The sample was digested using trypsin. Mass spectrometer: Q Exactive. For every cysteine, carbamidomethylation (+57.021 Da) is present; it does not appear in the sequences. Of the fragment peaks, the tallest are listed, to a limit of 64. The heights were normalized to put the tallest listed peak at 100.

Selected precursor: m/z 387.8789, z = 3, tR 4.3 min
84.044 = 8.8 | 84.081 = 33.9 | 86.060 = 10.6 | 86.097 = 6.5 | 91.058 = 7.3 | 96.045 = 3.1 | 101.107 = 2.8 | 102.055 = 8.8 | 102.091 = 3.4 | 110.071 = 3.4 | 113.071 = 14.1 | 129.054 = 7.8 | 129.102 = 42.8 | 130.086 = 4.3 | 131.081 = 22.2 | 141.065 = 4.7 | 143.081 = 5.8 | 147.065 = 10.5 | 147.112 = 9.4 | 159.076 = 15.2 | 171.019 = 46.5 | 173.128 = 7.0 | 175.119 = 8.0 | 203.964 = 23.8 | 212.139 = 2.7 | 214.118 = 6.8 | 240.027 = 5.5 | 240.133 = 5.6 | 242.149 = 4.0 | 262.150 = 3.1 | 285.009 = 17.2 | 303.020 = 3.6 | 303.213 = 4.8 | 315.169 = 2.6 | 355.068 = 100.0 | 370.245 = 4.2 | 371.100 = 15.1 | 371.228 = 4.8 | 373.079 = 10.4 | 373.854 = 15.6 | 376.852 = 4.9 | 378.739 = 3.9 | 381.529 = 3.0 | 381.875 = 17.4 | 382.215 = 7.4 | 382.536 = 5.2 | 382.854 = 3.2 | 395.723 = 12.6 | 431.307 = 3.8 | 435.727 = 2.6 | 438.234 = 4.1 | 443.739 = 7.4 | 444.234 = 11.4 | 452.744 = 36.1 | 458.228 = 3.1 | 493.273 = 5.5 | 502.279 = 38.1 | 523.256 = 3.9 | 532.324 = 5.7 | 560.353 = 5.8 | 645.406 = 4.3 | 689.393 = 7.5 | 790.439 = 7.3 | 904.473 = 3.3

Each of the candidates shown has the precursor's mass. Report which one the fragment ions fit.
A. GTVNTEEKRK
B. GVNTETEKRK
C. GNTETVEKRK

Answer: A (GTVNTEEKRK).

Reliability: almost certain, 99%
Assignments: 84.044: immonium E-H2O, 84.081: immonium K-NH3, 101.107: immonium K, 102.055: immonium E, 129.102: y1-H2O, 130.086: y1-NH3, 131.081: a2, 141.065: b2-H2O, 147.112: y1, 159.076: b2, 240.133: b3-H2O, 303.213: y2, 381.875: precursor-H2O^3, 395.723: y6^2, 431.307: y3, 443.739: y7-H2O^2, 444.234: y7-NH3^2, 452.744: y7^2, 493.273: y8-H2O^2, 502.279: y8^2, 560.353: y4, 689.393: y5, 790.439: y6